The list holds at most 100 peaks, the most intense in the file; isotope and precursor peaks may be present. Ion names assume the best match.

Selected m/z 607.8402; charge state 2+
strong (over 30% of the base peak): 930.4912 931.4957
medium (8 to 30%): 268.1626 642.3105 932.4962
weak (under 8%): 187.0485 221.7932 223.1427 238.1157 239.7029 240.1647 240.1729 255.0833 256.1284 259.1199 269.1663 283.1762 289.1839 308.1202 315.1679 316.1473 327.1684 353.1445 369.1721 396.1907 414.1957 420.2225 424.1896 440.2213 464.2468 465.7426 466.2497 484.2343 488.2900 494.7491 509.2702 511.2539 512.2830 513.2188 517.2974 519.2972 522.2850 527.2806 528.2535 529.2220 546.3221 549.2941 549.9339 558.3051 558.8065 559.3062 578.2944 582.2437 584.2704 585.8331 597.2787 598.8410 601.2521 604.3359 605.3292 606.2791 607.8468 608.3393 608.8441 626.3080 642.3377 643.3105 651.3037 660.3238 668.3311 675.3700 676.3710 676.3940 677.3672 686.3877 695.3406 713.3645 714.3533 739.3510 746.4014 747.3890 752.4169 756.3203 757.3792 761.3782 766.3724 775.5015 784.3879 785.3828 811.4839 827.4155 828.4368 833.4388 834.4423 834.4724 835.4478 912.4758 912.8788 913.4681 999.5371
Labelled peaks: y3 +AAK (289.18); y5 +ID (517.30); y6 +S (604.34); y7 +A (675.37); y8 +A (746.40); y9 +S (833.44); y10 +P (930.49); y10^2+ (465.74); y10-18 (912.48); y10-17 (913.47); b2-17 (268.16); precursor-18^2+ (598.84); int(PSA) (256.13); int(PSAA) (327.17); int(PSAAS) (414.20); int(PSAASI) (527.28); b2-17 13C (269.17); y9 13C (834.44); y9 13C2 (835.45); y10 13C (931.50); y10 13C2 (932.50)
Plausible peptides:
1) (+57.02)-VKPSAASIDAAK (prob. 0.45)
2) VK(+57.02)PSAASIDAAK (prob. 0.45)
Precursor neutral mass: 1213.666 Da

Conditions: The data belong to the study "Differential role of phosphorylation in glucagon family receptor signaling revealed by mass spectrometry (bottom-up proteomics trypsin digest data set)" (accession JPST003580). The sample was obtained from Homo sapiens. Conditions of this sample: strain: FreeStyle 293-F; material: cells; treatment: glucagon (1-29); dose: 1 µM; time: 10 min. The peptides come from proteins digested with trypsin.